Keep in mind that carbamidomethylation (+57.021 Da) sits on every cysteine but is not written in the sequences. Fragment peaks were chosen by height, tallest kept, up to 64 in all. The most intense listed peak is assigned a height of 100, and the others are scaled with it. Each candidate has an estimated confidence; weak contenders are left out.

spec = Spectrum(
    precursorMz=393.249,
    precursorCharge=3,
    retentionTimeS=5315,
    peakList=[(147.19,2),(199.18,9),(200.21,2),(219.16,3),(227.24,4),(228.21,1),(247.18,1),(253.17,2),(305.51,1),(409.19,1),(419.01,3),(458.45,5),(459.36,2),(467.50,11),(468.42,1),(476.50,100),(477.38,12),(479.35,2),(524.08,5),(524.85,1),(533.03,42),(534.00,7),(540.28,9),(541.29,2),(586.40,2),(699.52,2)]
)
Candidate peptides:
#1 LIDHIQLVVK - weak
#2 LIDHLQLVVK - weak
Annotated peaks, assuming the first: y1 147.19, y4 458.45, y5 586.40, y6 699.52, y7^2 419.01, y8^2 476.50, y9^2 533.03, b2 227.24, b4 479.35, y9-H2O^2 524.08, a2 199.18, y4 M+1 459.36

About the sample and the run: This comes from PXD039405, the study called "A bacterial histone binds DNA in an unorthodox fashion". Recorded for this sample: organism: Bdellovibrio bacteriovorus; material: cells; extract: sucrose gradient top fraction (soluble cytosolic proteins); method: LTQ Orbitrap Velos, CID, 120 min stepped gradient. The proteins had been digested by trypsin. Fragmentation | CID. Low-resolution MS/MS; allow 0.5 m/z on fragment masses.